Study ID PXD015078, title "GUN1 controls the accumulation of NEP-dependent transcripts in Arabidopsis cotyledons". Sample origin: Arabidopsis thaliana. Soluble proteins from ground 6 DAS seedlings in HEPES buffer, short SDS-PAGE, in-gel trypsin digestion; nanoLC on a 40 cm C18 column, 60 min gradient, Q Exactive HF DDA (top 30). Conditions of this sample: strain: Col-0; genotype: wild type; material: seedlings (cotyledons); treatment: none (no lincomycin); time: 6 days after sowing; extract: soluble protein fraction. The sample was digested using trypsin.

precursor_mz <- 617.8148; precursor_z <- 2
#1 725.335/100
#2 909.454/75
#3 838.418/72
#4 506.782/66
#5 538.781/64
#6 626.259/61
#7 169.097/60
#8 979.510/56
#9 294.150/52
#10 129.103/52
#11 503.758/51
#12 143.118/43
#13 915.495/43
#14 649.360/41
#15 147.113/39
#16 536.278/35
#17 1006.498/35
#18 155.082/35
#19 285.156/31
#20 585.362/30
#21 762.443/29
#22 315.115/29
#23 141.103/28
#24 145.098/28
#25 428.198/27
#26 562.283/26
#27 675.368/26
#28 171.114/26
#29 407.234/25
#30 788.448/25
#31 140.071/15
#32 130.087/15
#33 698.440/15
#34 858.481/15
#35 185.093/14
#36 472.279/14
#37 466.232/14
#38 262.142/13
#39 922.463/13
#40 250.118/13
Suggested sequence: TGPGC[+57.0215]LIELM[+15.9949]K (99%)
Elemental formula: C52H91N13O17S2
Share of listed intensity explained: 44%
Bonds covered: 9 of 10
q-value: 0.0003
Stretches of unproven order: T1-G2
Ion assignments:
ion	m/z
y1-H2O+	129.103
y1-NH3+	130.087
y1+	147.113
y2+	294.150
int PGC[+57.0215]	315.115
y3+	407.234
int PGC[+57.0215]L	428.198
y4-CH4SO+	472.279
y9-CH4SO++	506.782
y4+	536.278
y9++	538.781
y5-CH4SO+	585.362
y5+	649.360
y6+	762.443
y7-CH4SO+	858.481
y8-CH4SO+	915.495
y7+	922.463
y8+	979.510